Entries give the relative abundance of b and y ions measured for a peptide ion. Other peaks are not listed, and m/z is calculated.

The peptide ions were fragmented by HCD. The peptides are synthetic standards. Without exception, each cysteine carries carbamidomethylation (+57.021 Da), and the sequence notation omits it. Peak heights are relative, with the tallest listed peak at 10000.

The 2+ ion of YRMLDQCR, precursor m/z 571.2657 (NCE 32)
  175.119:2072 = y1
  320.172:1395 = b2
  335.150:500 = y2
  404.195:292 = b6^2+
  411.683:86 = y6^2+
  451.212:410 = b3
  463.208:9287 = y3
  484.210:136 = b7^2+
  489.734:489 = y7^2+
  564.296:1098 = b4
  578.235:1580 = y4
  679.323:10000 = b5
  691.319:1742 = y5
  807.382:1545 = b6
  822.360:4766 = y6
  967.412:759 = b7

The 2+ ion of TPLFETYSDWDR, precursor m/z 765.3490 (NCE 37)
  175.119:8350 = y1
  199.108:6299 = b2
  290.146:756 = y2
  312.192:5371 = b3
  421.177:47 = y6^2+
  459.260:1159 = b4
  476.225:10000 = y3
  588.303:440 = b5
  591.252:935 = y4
  678.284:2484 = y5
  689.350:58 = b6
  714.825:76 = y11^2+
  841.348:3066 = y6
  942.395:6250 = y7
  1071.438:5830 = y8
  1218.506:8120 = y9
  1331.590:3296 = y10
  1428.643:261 = y11

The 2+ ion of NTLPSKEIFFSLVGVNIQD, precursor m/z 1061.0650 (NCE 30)
  216.098:6367 = b2
  262.103:10000 = y2
  329.182:2964 = b3
  375.187:2010 = y3
  489.230:2317 = y4
  589.316:2493 = b10^2+
  632.832:2654 = b11^2+
  738.909:1223 = b13^2+
  744.389:1980 = y7
  767.419:1199 = b14^2+
  770.404:2158 = b7
  883.488:3503 = b8
  1030.557:2554 = b9
  1177.625:1715 = b10
  1264.657:1582 = b11
  1377.741:1388 = b12
  1476.810:1815 = b13

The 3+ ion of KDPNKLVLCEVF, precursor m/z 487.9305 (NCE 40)
  166.086:10000 = y1
  244.129:1522 = b2
  265.155:304 = y2
  292.164:122 = b5^2+
  348.706:352 = b6^2+
  398.240:252 = b7^2+
  454.782:251 = b8^2+
  455.225:471 = b4
  583.320:576 = b5
  696.404:607 = b6
  795.472:580 = b7
  1197.630:139 = b10

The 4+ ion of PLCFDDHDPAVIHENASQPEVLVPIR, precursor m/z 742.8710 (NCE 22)
  175.119:135 = y1
  193.132:176 = y3^2+
  211.144:238 = b2
  242.666:152 = y4^2+
  299.208:192 = y5^2+
  348.742:323 = y6^2+
  371.175:105 = b3
  385.256:3179 = y3
  443.182:151 = b7^2+
  461.790:10000 = y8^2+
  484.324:2800 = y4
  500.695:1106 = b8^2+
  525.819:164 = y9^2+
  549.580:59 = b14^3+
  584.740:88 = b10^2+
  587.595:69 = b15^3+
  597.408:3870 = y5
  611.274:312 = b16^3+
  633.270:163 = b5
  634.274:451 = b11^2+
  640.284:718 = b17^3+
  657.034:90 = y18^3+
  682.971:1942 = b18^3+
  696.477:2798 = y6
  741.062:54 = y20^3+
  748.297:54 = b6
  758.336:2018 = b20^3+
  759.346:680 = b13^2+
  779.405:69 = y21^3+
  791.359:1351 = b21^3+
  823.867:76 = b14^2+
  825.519:531 = y7
  829.053:584 = b22^3+
  862.076:189 = b23^3+
  880.888:67 = b15^2+
  916.407:304 = b16^2+
  920.113:265 = y24^3+
  922.572:2983 = y8
  959.923:858 = b17^2+
  985.047:319 = y18^2+
  1000.383:228 = b8
  1023.952:5474 = b18^2+
  1137.000:1042 = b20^2+
  1186.534:552 = b21^2+
  1243.076:136 = b22^2+

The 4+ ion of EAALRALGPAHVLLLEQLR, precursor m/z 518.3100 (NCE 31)
  175.119:2427 = y1
  201.087:383 = b2
  208.634:47 = y3^2+
  273.156:73 = y4^2+
  288.203:2087 = y2
  329.698:382 = y5^2+
  386.240:57 = y6^2+
  416.262:6514 = y3
  430.263:989 = y11^3+
  544.304:649 = b11^2+
  545.304:10000 = y4
  560.846:1536 = y9^2+
  562.677:396 = y15^3+
  593.838:401 = b12^2+
  600.372:643 = y16^3+
  612.346:94 = b6
  624.051:1687 = y17^3+
  644.890:1004 = y11^2+
  647.730:507 = y18^3+
  650.380:384 = b13^2+
  658.388:5347 = y5
  673.401:3916 = y12^2+
  706.922:173 = b14^2+
  729.943:553 = y13^2+
  765.462:565 = y14^2+
  771.472:3623 = y6
  884.556:5371 = y7
  950.542:345 = b10
  983.625:2407 = y8
  1120.684:388 = y9
  1191.721:196 = y10

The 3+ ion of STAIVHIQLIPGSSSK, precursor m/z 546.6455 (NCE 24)
  147.113:59 = y1
  161.092:1934 = y3^2+
  189.087:2480 = b2
  234.145:55 = y2
  260.124:426 = b3
  281.645:1769 = y6^2+
  305.171:12 = b6^2+
  321.177:61 = y3
  338.187:89 = y7^2+
  373.208:187 = b4
  408.209:55 = y4
  425.743:343 = b8^2+
  458.759:35 = y9^2+
  465.230:199 = y5
  472.277:46 = b5
  482.285:700 = b9^2+
  515.301:68 = y10^2+
  538.827:127 = b10^2+
  562.283:6519 = y6
  583.830:966 = y11^2+
  609.336:86 = b6
  633.364:1677 = y12^2+
  675.367:411 = y7
  689.906:2070 = y13^2+
  722.420:115 = b7
  725.425:10000 = y14^2+
  775.949:439 = y15^2+
  788.451:307 = y8
  850.478:367 = b8
  916.510:366 = y9
  963.562:1274 = b9
  1029.594:264 = y10
  1076.646:269 = b10
  1166.653:59 = y11
  1265.721:8 = y12

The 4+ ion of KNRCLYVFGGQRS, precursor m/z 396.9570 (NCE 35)
  106.050:931 = y1
  187.097:237 = b4^3+
  195.608:166 = y3^2+
  224.119:450 = y4^2+
  243.145:84 = b2
  252.630:250 = y5^2+
  262.151:1042 = y2
  279.146:86 = b6^3+
  280.142:349 = b4^2+
  326.164:243 = y6^2+
  336.684:1777 = b5^2+
  361.192:82 = b8^3+
  380.199:59 = b9^3+
  390.210:2578 = y3
  399.206:460 = b10^3+
  418.216:5635 = b6^2+
  447.231:3396 = y4
  448.228:659 = y11^3+
  467.750:4141 = b7^2+
  486.242:217 = y12^3+
  504.252:10000 = y5
  541.284:127 = b8^2+
  559.277:160 = b4
  651.321:961 = y6
  672.361:495 = b5
  835.424:708 = b6
  934.493:57 = b7

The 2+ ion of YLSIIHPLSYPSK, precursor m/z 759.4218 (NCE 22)
  147.113:1232 = y1
  277.155:2185 = b2
  331.198:3491 = y3
  364.187:2101 = b3
  464.748:862 = y8^2+
  477.271:2155 = b4
  494.261:1091 = y4
  577.832:1292 = y10^2+
  581.293:854 = y5
  590.355:2069 = b5
  621.348:10000 = y11^2+
  677.890:1399 = y12^2+
  727.414:4688 = b6
  791.430:7871 = y7
  928.489:9214 = y8
  937.551:449 = b8
  1024.583:356 = b9
  1041.573:5083 = y9
  1154.657:695 = y10
  1187.646:2323 = b10
  1241.689:3884 = y11

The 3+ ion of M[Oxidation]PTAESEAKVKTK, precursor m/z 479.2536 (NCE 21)
  147.113:443 = y1
  245.095:5010 = b2
  248.160:604 = y2
  302.213:449 = y5^2+
  337.732:8325 = y6^2+
  346.143:717 = b3
  376.255:293 = y3
  402.253:195 = y7^2+
  417.180:208 = b4
  445.769:4270 = y8^2+
  475.324:1412 = y4
  510.290:2347 = y9^2+
  530.753:203 = b10^2+
  545.809:4033 = y10^2+
  546.223:970 = b5
  594.800:521 = b11^2+
  596.333:9976 = y11^2+
  603.419:374 = y5
  633.255:201 = b6
  644.859:10000 = y12^2+
  674.456:332 = y6
  762.297:2004 = b7
  833.335:362 = b8

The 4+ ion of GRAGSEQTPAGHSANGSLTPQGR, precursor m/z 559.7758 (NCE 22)
  229.130:1831 = y4^2+
  279.653:904 = y5^2+
  343.664:521 = b7^2+
  394.188:2075 = b8^2+
  457.252:7036 = y4
  478.233:341 = b10^2+
  483.911:1019 = y15^3+
  493.563:160 = b16^3+
  522.573:532 = b17^3+
  558.299:2783 = y5
  560.268:10000 = b18^3+
  560.280:10000 = y17^3+
  593.951:2322 = b19^3+
  671.383:660 = y6
  686.322:804 = b7
  711.329:349 = b15^2+
  725.363:4722 = y15^2+
  739.840:655 = b16^2+
  775.887:678 = y16^2+
  783.356:2578 = b17^2+
  787.369:897 = b8
  839.898:3296 = b18^2+
  890.422:848 = b19^2+

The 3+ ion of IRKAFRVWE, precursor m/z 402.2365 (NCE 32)
  148.060:3704 = y1
  235.166:657 = b4^2+
  270.192:585 = b2
  334.140:417 = y2
  386.751:10000 = b6^2+
  398.287:1313 = b3
  436.285:3362 = b7^2+
  469.325:356 = b4
  529.325:4080 = b8^2+
  546.309:1054 = y8^2+
  589.309:1288 = y4
  616.393:477 = b5
  736.378:1203 = y5
  807.415:594 = y6
  871.562:158 = b7

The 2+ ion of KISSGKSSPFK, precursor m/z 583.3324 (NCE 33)
  147.113:8337 = y1
  242.186:3469 = b2
  294.181:3676 = y2
  391.234:10000 = y3
  419.227:2665 = y8^2+
  462.743:2205 = y9^2+
  478.266:3410 = y4
  565.298:6395 = y5